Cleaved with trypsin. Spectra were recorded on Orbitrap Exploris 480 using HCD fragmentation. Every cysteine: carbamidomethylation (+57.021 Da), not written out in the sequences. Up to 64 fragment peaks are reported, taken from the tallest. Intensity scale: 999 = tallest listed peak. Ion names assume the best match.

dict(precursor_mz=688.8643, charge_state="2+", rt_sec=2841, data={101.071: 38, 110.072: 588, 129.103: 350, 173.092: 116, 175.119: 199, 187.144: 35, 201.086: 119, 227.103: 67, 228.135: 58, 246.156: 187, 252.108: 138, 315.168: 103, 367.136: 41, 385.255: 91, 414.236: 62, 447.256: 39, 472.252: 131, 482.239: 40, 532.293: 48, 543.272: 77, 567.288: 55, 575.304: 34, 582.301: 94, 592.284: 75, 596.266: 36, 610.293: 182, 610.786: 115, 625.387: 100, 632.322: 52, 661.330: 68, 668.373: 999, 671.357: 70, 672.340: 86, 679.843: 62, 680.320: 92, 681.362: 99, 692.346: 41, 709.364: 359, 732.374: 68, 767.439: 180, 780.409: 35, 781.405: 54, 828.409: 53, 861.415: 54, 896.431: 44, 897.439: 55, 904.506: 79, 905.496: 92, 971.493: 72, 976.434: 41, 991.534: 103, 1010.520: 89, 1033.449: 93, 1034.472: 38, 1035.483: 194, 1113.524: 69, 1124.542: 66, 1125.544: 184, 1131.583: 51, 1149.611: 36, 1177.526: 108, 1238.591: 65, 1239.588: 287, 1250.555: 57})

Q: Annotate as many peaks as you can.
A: 668.373 (y6), 110.072 (imm. H), 709.364 (b7), 175.119 (y1), 246.156 (y2), 610.293 (b6), 767.439 (y7), 472.252 (y4), 201.086 (int. EA), 173.092 (int. EA-CO), 315.168 (b3), 991.534 (y9), 582.301 (a6), 904.506 (y8), 592.284 (b6-H2O), 227.103 (int. PE), 228.135 (b2), 632.322 (y12++), 1131.583 (b11), 1149.611 (y11), 575.304 (y11++)

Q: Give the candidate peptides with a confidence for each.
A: LNSASHVPVPEAR
How sure: confident